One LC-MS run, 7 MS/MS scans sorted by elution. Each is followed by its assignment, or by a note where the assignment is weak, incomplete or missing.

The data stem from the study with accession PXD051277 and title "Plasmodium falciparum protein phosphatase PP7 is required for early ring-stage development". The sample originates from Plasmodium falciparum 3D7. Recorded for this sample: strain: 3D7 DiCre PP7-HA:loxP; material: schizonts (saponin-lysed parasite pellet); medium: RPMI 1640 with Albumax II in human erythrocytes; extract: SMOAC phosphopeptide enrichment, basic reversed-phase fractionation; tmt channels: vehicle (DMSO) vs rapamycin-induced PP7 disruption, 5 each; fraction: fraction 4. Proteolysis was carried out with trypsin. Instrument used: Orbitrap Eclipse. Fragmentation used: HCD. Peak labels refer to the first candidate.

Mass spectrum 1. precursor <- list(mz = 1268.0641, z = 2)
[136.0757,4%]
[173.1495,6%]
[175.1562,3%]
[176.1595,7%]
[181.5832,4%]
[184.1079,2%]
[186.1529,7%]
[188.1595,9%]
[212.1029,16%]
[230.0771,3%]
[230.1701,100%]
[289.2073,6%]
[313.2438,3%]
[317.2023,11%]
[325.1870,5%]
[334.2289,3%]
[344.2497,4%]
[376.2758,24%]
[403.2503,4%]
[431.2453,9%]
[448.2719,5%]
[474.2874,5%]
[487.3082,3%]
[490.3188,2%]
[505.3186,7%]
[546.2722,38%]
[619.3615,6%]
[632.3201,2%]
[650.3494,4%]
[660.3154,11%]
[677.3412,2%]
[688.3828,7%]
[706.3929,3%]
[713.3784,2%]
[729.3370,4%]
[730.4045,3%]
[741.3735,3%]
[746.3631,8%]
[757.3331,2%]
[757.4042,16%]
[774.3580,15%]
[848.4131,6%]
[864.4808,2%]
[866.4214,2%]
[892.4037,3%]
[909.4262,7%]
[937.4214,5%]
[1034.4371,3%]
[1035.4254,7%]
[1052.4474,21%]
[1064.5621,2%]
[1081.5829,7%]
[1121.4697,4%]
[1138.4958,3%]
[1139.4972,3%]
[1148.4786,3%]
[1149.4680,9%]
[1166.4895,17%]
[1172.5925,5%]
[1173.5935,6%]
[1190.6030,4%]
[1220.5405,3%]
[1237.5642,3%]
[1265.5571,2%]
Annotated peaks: 376.2758 -> y1 +K[+229.1629]; 505.3186 -> y2 +E; 619.3615 -> y3 +N; 317.2023 -> b1 +[+229.1629]-S; 431.2453 -> b2 +N; 546.2722 -> b3 +D; 660.3154 -> b4 +N; 774.3580 -> b5 +N; 937.4214 -> b6 +Y; 1052.4474 -> b7 +D; 1166.4895 -> b8 +N; 1265.5571 -> b9 +V; 487.3082 -> y2-H2O; 688.3828 -> y4-H3PO4; 848.4131 -> y5-H3PO4; 1172.5925 -> y8-H3PO4; 757.3331 -> b5-NH3; 1034.4371 -> b7-H2O; 1035.4254 -> b7-NH3; 1148.4786 -> b8-H2O; 1149.4680 -> b8-NH3; 289.2073 -> a1; 403.2503 -> a2; 632.3201 -> a4; 746.3631 -> a5; 909.4262 -> a6; 1138.4958 -> a8; 1237.5642 -> a9; 184.1079 -> int. PN-CO; 212.1029 -> int. PN; 230.0771 -> int. ND; 325.1870 -> int. PNI; 136.0757 -> Imm-Y; 230.1701 -> intact tag; 1139.4972 -> a8 isotope; 1173.5935 -> y8-H3PO4 isotope
Possible peptides:
#1 [+229.1629]-SNDNNYDNVPNIC[+57.0215]S[+79.9663]NEK[+229.1629] (99%)
Elemental formula: C95[13C]8H162N27[15N]2O41PS; Monoisotopic mass: 2534.1150 Da; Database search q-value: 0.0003

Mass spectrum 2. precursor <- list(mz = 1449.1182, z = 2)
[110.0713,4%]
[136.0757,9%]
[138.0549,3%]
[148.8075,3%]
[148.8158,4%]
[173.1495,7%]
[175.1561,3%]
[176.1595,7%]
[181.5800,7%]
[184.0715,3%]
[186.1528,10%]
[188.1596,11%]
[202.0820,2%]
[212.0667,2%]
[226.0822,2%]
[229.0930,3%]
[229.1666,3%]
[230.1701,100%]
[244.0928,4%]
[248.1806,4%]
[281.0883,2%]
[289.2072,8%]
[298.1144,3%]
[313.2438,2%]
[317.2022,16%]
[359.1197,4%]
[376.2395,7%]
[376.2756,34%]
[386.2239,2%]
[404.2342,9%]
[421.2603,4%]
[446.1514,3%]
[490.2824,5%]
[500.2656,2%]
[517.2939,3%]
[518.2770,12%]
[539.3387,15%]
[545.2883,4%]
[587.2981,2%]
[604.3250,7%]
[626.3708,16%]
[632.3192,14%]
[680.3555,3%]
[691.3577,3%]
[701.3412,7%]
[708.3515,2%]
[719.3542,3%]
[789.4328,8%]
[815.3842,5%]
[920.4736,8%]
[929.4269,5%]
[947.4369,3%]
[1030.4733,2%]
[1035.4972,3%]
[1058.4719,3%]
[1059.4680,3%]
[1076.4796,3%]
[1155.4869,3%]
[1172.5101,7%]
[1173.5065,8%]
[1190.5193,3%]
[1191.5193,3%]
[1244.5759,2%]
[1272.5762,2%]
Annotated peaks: 376.2756 -> y1 +K[+229.1629]; 539.3387 -> y2 +Y; 626.3708 -> y3 +S; 789.4328 -> y4 +Y; 920.4736 -> y5 +M; 1035.4972 -> y6 +D; 317.2022 -> b1 +[+229.1629]-S; 404.2342 -> b2 +S; 518.2770 -> b3 +N; 632.3192 -> b4 +N; 719.3542 -> b5 +S; 947.4369 -> b7 +NN; 1076.4796 -> b8 +E; 1190.5193 -> b9 +N; 386.2239 -> b2-H2O; 500.2656 -> b3-H2O; 701.3412 -> b5-H2O; 815.3842 -> b6-H2O; 929.4269 -> b7-H2O; 1058.4719 -> b8-H2O; 1172.5101 -> b9-H2O; 1173.5065 -> b9-NH3; 289.2072 -> a1; 376.2395 -> a2; 490.2824 -> a3; 604.3250 -> a4; 691.3577 -> a5; 184.0715 -> int. SN-H2O; 202.0820 -> int. SN; 226.0822 -> int. NE-H2O; 229.0930 -> int. NN; 244.0928 -> int. NE; 359.1197 -> int. NED; 136.0757 -> Imm-Y; 230.1701 -> intact tag; 1059.4680 -> b8-H2O isotope; 1191.5193 -> b9 isotope
Possible peptides:
#1 [+229.1629]-SSNNSNNENVYS[+79.9663]NEDMYSYK[+229.1629] (50%)
#2 [+229.1629]-SSNNSNNENVY[+79.9663]SNEDMYSYK[+229.1629] (45%)
The doubt is over which residue is modified.

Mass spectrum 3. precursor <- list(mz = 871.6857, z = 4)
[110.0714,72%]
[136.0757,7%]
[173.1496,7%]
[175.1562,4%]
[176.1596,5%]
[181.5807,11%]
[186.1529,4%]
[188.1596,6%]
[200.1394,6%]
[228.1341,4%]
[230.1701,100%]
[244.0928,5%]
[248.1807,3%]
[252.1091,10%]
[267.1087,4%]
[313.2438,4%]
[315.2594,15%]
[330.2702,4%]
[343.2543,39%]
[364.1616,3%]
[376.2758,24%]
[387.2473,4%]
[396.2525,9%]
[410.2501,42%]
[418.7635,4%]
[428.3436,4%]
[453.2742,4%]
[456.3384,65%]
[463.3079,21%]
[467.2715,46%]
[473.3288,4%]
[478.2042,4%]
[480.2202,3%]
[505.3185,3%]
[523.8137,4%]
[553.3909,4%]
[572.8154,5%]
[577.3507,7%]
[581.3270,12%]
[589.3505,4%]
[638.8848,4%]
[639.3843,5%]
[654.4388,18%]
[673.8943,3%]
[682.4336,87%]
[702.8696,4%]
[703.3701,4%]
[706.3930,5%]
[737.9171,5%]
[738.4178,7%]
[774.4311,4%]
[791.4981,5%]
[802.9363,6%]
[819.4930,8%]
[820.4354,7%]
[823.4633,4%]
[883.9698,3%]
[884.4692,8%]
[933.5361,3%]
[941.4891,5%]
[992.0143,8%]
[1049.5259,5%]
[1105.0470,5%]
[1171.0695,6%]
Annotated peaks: 376.2758 -> y1 +K[+229.1629]; 463.3079 -> y2 +S; 577.3507 -> y3 +N; 706.3930 -> y4 +E; 820.4354 -> y5 +N; 589.3505 -> y6^2 +K[+229.1629]; 638.8848 -> y7^2 +V; 343.2543 -> b1 +[+229.1629]-I; 456.3384 -> b2 +L; 553.3909 -> b3 +P; 682.4336 -> b4 +E; 819.4930 -> b5 +H; 410.2501 -> b5^2; 933.5361 -> b6 +N; 467.2715 -> b6^2; 523.8137 -> b7^2 +I; 581.3270 -> b8^2 +D; 702.8696 -> b10^2 +QD; 737.9171 -> y9-H3PO4^2; 883.9698 -> y11-H3PO4^2; 572.8154 -> b8-NH3^2; 315.2594 -> a1; 428.3436 -> a2; 654.4388 -> a4; 791.4981 -> a5; 200.1394 -> int. NI-CO; 228.1341 -> int. NI; 244.0928 -> int. DQ; 252.1091 -> int. HN; 267.1087 -> int. EH; 364.1616 -> int. PEH; 478.2042 -> int. PEHN; 480.2202 -> int. HNID; 110.0714 -> Imm-H; 136.0757 -> Imm-Y; 230.1701 -> intact tag; 639.3843 -> y7^2 isotope; 703.3701 -> b10^2 isotope; 738.4178 -> y9-H3PO4^2 isotope
Possible peptides:
#1 [+229.1629]-ILPEHNIDQDTNYEES[+79.9663]VK[+229.1629]NENSK[+229.1629] (95%)
Elemental formula: C138[13C]12H239N35[15N]3O54P; Monoisotopic mass: 3482.7175 Da

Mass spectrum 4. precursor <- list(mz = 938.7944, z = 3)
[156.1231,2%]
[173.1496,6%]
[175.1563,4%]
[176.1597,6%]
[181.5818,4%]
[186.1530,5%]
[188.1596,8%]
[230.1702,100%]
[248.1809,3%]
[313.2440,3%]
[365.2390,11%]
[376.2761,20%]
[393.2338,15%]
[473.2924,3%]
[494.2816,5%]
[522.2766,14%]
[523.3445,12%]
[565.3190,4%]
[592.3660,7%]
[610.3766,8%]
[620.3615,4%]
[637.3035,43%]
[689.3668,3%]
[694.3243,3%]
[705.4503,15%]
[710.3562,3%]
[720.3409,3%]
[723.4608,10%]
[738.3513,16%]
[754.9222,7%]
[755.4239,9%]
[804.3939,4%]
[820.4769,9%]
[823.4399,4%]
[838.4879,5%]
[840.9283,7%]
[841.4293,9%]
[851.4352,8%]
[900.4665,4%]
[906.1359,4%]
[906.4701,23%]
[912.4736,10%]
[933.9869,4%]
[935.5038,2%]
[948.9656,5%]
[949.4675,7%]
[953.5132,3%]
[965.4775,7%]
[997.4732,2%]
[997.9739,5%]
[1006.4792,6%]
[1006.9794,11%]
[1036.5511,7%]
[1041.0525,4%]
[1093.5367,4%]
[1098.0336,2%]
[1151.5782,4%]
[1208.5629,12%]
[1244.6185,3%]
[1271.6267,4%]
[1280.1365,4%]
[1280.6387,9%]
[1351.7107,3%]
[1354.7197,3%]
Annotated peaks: 376.2761 -> y1 +K[+229.1629]; 523.3445 -> y2 +F; 610.3766 -> y3 +S; 723.4608 -> y4 +I; 838.4879 -> y5 +D; 953.5132 -> y6 +D; 393.2338 -> b1 +[+229.1629]-Y; 522.2766 -> b2 +E; 637.3035 -> b3 +D; 738.3513 -> b4 +T; 851.4352 -> b5 +I; 965.4775 -> b6 +N; 1093.5367 -> b7 +Q; 1208.5629 -> b8 +D; 840.9283 -> b10^2 +K[+229.1629]D; 592.3660 -> y3-H2O; 705.4503 -> y4-H2O; 820.4769 -> y5-H2O; 935.5038 -> y6-H2O; 1036.5511 -> y7-H3PO4; 1151.5782 -> y8-H3PO4; 754.9222 -> y9-H3PO4^2; 720.3409 -> b4-H2O; 997.4732 -> b13-H3PO4^2; 365.2390 -> a1; 494.2816 -> a2; 710.3562 -> a4; 823.4399 -> a5; 906.1359 -> prec-H3PO4^3; 473.2924 -> int. DK[+229.1629]; 230.1702 -> intact tag; 755.4239 -> y9-H3PO4^2 isotope; 841.4293 -> b10^2 isotope; 997.9739 -> b13-H3PO4^2 isotope
Possible peptides:
#1 [+229.1629]-YEDTINQDK[+229.1629]DT[+79.9663]DDISFK[+229.1629] (90%)
#2 [+229.1629]-YEDTINQDK[+229.1629]DTDDIS[+79.9663]FK[+229.1629] (10%)
The doubt is over which residue is modified.
Elemental formula: C111[13C]12H192N24[15N]3O45P; Monoisotopic mass: 2813.3617 Da; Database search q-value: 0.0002

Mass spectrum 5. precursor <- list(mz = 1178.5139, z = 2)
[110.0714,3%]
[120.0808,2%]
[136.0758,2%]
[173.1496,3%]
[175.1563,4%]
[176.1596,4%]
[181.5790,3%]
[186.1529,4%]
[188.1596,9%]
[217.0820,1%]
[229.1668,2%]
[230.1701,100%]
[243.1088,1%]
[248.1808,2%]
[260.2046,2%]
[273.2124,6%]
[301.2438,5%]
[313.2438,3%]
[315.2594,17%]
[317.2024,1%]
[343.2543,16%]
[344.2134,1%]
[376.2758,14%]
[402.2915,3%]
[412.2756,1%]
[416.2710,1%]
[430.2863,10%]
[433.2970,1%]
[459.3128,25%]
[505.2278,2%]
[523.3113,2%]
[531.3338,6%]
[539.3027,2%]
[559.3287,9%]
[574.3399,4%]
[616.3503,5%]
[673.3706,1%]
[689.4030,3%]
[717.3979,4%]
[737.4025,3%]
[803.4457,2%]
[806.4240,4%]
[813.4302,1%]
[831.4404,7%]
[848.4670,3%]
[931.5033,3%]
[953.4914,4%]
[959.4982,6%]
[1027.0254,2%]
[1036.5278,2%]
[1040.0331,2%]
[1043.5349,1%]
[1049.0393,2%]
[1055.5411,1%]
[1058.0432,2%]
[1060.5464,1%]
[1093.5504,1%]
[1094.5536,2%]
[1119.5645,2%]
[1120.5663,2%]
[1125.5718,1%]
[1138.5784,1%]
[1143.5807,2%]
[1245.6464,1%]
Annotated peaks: 376.2758 -> y1 +K[+229.1629]; 523.3113 -> y2 +M[+15.9949]; 343.2543 -> b1 +[+229.1629]-I; 430.2863 -> b2 +S; 559.3287 -> b3 +E; 616.3503 -> b4 +G; 717.3979 -> b5 +T; 831.4404 -> b6 +N; 959.4982 -> b7 +Q; 1060.5464 -> b8 +T; 459.3128 -> y2-CH4SO; 574.3399 -> y3-CH4SO; 737.4025 -> y4-CH4SO; 412.2756 -> b2-H2O; 813.4302 -> b6-H2O; 1143.5807 -> b9-H3PO4; 315.2594 -> a1; 402.2915 -> a2; 531.3338 -> a3; 689.4030 -> a5; 803.4457 -> a6; 931.5033 -> a7; 120.0808 -> Imm-F; 136.0758 -> Imm-Y; 230.1701 -> intact tag
Possible peptides:
#1 [+229.1629]-ISEGTNQTT[+79.9663]FS[+79.9663]YDM[+15.9949]K[+229.1629] (50%)
#2 [+229.1629]-ISEGTNQTT[+79.9663]FSY[+79.9663]DM[+15.9949]K[+229.1629] (25%)
#3 [+229.1629]-ISEGTNQTTFS[+79.9663]Y[+79.9663]DM[+15.9949]K[+229.1629] (20%)
The doubt is over which residue is modified.

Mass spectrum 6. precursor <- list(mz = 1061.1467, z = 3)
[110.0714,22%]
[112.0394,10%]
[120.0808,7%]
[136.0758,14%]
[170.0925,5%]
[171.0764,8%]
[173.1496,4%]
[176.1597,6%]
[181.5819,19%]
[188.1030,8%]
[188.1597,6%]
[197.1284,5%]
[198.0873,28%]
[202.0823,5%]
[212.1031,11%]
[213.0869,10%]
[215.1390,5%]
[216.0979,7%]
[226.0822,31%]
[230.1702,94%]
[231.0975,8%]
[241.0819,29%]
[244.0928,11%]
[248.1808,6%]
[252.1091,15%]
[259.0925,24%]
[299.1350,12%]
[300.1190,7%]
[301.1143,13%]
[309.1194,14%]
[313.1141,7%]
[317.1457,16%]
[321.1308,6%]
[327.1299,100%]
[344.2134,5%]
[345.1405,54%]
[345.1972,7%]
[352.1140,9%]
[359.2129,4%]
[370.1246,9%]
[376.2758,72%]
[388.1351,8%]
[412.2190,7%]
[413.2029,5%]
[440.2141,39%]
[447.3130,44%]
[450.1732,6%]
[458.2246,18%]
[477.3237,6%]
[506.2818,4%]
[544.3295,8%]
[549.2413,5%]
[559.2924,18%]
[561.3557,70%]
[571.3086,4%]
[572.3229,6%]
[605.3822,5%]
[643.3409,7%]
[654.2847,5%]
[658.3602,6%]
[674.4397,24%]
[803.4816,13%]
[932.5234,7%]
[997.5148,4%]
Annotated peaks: 376.2758 -> y1 +K[+229.1629]; 447.3130 -> y2 +A; 561.3557 -> y3 +N; 674.4397 -> y4 +I; 803.4816 -> y5 +E; 932.5234 -> y6 +E; 244.0928 -> b2 +[+42.0106]-SN; 345.1405 -> b3 +T; 458.2246 -> b4 +L; 571.3086 -> b5 +I; 544.3295 -> y3-NH3; 226.0822 -> b2-H2O; 327.1299 -> b3-H2O; 440.2141 -> b4-H2O; 216.0979 -> a2; 317.1457 -> a3; 197.1284 -> int. TL-H2O; 202.0823 -> int. SN; 215.1390 -> int. TL; 231.0975 -> int. EE-CO; 241.0819 -> int. EE-H2O; 252.1091 -> int. HN; 259.0925 -> int. EE; 370.1246 -> int. EEE-H2O; 388.1351 -> int. EEE; 110.0714 -> Imm-H; 230.1702 -> intact tag
Possible peptides:
#1 [+42.0106]-SNTLISNES[+79.9663]VHNSEVEEEEEEINAK[+229.1629] (35%)
#2 [+42.0106]-SNTLISNESVHNS[+79.9663]EVEEEEEEINAK[+229.1629] (30%)
#3 [+42.0106]-SNTLIS[+79.9663]NESVHNSEVEEEEEEINAK[+229.1629] (20%)
The doubt is over which residue is modified.

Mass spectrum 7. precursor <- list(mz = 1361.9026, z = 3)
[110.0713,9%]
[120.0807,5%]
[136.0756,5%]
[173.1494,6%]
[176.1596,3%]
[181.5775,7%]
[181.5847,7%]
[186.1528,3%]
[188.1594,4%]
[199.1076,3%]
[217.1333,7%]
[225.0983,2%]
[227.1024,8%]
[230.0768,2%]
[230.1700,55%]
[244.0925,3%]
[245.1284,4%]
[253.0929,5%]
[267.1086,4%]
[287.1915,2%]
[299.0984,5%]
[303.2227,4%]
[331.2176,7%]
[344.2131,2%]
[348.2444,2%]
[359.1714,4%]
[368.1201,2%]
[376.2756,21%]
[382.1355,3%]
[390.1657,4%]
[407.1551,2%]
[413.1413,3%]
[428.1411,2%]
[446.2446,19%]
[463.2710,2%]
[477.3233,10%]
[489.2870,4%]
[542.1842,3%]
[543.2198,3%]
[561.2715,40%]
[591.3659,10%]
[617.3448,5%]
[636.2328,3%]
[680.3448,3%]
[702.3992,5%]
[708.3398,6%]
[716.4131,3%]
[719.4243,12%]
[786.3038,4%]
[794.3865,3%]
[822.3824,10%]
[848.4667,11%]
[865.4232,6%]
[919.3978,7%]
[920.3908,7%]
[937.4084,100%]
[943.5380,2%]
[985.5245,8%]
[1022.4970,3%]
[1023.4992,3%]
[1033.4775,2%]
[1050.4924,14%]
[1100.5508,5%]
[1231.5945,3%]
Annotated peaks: 376.2756 -> y1 +K[+229.1629]; 477.3233 -> y2 +T; 591.3659 -> y3 +N; 719.4243 -> y4 +Q; 848.4667 -> y5 +E; 985.5245 -> y6 +H; 1100.5508 -> y7 +D; 1231.5945 -> y8 +M; 331.2176 -> b1 +[+229.1629]-T; 446.2446 -> b2 +D; 561.2715 -> b3 +D; 708.3398 -> b4 +F; 822.3824 -> b5 +N; 937.4084 -> b6 +D; 1050.4924 -> b7 +I; 702.3992 -> y4-NH3; 919.3978 -> b6-H2O; 920.3908 -> b6-NH3; 303.2227 -> a1; 680.3448 -> a4; 794.3865 -> a5; 1022.4970 -> a7; 199.1076 -> int. PE-CO; 217.1333 -> int. PF-CO; 225.0983 -> int. DH-CO; 227.1024 -> int. PE; 230.0768 -> int. ND; 244.0925 -> int. NE; 245.1284 -> int. PF; 253.0929 -> int. DH; 267.1086 -> int. HE; 359.1714 -> int. PFN; 368.1201 -> int. ISS[+79.9663]; 382.1355 -> int. DHE; 390.1657 -> int. PEY; 407.1551 -> int. NEY; 636.2328 -> int. PEYMD; 110.0713 -> Imm-H; 120.0807 -> Imm-F; 136.0756 -> Imm-Y; 230.1700 -> intact tag; 1023.4992 -> a7 isotope
Possible peptides:
#1 [+229.1629]-TDDFNDIPFNS[+79.9663]DNEYISS[+79.9663]PEYMDHEQNTK[+229.1629] (20%)
#2 [+229.1629]-TDDFNDIPFNSDNEYIS[+79.9663]S[+79.9663]PEYMDHEQNTK[+229.1629] (20%)
#3 [+229.1629]-TDDFNDIPFNSDNEY[+79.9663]ISS[+79.9663]PEYMDHEQNTK[+229.1629] (15%)
#4 [+229.1629]-TDDFNDIPFNS[+79.9663]DNEYIS[+79.9663]SPEYMDHEQNTK[+229.1629] (10%)
The doubt is over which residue is modified.